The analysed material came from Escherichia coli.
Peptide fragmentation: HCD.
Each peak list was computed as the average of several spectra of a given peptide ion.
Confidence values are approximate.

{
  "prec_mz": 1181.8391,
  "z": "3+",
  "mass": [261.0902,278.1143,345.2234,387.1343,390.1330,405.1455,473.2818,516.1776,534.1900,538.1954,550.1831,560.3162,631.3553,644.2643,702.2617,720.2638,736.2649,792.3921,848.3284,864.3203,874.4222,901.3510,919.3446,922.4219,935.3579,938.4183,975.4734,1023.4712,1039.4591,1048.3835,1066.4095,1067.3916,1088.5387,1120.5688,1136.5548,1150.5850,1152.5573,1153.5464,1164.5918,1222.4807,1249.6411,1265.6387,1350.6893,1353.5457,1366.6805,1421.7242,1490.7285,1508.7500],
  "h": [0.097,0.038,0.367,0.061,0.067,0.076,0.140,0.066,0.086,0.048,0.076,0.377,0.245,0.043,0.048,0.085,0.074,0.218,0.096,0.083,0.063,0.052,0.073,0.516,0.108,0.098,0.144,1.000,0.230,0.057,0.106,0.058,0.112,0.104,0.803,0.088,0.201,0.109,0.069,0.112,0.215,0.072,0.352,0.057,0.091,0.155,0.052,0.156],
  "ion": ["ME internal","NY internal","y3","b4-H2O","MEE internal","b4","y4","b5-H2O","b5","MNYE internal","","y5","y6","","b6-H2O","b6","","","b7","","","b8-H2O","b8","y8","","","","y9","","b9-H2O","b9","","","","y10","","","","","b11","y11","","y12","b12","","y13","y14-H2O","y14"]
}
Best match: GSMEEWQAM(+15.99)GVMNYEM(+15.99)ESATLLTMC(+57.02)ASQGLR (0.60); GSMEEWQAM(+15.99)GVM(+15.99)NYEMESATLLTMC(+57.02)ASQGLR (0.35)
The peaks do not settle the modification site.
Source protein: Uridine phosphorylase (udp, P12758) | Species: Escherichia coli